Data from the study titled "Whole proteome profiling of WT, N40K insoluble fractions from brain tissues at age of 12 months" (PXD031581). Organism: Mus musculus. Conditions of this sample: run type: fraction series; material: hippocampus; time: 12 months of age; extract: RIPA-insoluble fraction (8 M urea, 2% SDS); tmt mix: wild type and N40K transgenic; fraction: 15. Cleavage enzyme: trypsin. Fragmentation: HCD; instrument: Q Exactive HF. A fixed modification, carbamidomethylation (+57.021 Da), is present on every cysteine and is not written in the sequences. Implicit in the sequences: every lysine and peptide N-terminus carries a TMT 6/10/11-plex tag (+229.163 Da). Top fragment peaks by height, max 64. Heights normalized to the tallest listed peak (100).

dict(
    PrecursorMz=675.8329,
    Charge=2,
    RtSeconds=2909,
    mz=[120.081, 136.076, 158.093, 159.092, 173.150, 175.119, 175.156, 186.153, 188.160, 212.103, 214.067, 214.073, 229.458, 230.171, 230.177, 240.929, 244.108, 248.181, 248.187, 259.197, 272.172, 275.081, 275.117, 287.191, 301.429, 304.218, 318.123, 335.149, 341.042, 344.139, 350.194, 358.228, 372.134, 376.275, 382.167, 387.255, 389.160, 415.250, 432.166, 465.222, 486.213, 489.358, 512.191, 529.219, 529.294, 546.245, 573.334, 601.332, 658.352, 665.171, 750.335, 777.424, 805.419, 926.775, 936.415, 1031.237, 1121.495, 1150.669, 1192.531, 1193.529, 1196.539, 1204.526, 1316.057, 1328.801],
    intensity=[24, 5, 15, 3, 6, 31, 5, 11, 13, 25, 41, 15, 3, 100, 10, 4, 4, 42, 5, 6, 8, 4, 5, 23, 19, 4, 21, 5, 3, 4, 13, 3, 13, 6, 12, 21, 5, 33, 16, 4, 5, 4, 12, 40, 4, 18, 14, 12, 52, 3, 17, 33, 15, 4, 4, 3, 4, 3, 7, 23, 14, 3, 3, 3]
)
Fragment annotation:
y1+ +R	175.119
y2+ +C	335.149
y4+ +PN	546.245
y6+ +GF	750.335
y7+ +W	936.415
b1+ +G	287.191
b2+ +Q	415.250
b3+ +W	601.332
b4+ +G	658.352
b5+ +F	805.419
y1-NH3+	158.093
y2-NH3+	318.123
y3-NH3+	432.166
y4-NH3+	529.219
a1+	259.197
a2+	387.255
a3+	573.334
a5+	777.424
int(PN)	212.103
int(WG)	244.108
int(NC)	275.081
int(PNC)	372.134
imm F	120.081
imm W	159.092
whole tag	230.171
Peptide call: GQWGFPNCR (confidence 99%)
Modifications: only the fixed ones
Explained intensity: 62%
Organism: Mus musculus
Neutral mass: 1349.651 Da